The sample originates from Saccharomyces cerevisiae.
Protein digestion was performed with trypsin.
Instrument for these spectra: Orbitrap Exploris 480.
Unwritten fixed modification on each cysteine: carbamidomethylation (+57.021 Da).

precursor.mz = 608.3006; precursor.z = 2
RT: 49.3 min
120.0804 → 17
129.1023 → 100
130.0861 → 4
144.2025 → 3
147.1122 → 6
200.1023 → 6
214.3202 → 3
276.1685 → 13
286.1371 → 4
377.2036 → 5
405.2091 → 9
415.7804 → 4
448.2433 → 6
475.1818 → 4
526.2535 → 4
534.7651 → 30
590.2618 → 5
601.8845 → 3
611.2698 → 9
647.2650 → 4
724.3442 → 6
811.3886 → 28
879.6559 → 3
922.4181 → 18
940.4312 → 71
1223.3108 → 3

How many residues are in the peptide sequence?
Its length is 10 residues.

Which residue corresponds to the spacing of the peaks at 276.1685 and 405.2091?
The separation is 129.0406, consistent with glutamate (E) at residue mass 129.0426.

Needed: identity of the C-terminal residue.
K (lysine).

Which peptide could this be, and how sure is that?
FKESLM[Dioxidation]ATEK
Confidence in the match: fairly confident

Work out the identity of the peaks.
- y1-18, 129.1023
- b8, 940.4312
- y9^2+, 534.7651
- y7, 811.3886
- b8-18, 922.4181
- imm F, 120.0804
- b2, 276.1685
- b3, 405.2091
- y5, 611.2698
- y4, 448.2433
- y1, 147.1122
- y6, 724.3442
- y3, 377.2036
- y9-17^2+, 526.2535
- y1-17, 130.0861

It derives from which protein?
Cytochrome c oxidase subunit 13, mitochondrial (COX13, P32799), residues 33 to 42.

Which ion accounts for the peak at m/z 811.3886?
The peak at m/z 811.3886 is y7: the last 7 residues (SLMATEK), charge 1+.

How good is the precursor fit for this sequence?
Using the theoretical m/z of 608.2999, one obtains an error of +1.1 ppm.

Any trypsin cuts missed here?
1 in total, after K2.